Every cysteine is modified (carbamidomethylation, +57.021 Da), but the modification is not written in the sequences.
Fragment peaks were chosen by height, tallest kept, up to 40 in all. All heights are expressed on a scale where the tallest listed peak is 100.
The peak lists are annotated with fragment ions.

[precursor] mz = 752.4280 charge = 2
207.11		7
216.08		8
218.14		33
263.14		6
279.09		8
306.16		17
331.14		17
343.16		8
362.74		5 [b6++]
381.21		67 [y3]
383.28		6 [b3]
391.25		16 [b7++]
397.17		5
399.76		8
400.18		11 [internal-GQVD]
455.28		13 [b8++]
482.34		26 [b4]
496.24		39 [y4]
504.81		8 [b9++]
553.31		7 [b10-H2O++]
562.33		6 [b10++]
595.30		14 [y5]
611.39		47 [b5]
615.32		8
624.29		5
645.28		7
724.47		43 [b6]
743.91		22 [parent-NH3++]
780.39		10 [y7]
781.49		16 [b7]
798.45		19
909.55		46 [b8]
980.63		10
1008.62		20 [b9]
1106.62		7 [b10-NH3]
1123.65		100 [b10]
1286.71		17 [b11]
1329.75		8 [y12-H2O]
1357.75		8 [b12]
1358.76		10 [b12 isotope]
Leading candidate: RLLVELGQVDYAK 99%
Modifications: none | Chemical formula: C68H114N18O20 | Theoretical neutral mass: 1502.8457 Da | Precursor neutral mass: 1502.841 Da

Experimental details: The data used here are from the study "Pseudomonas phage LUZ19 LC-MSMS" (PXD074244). Species sampled: Pseudomonas phage LUZ19. Digestion was done with trypsin. The data come from impact II.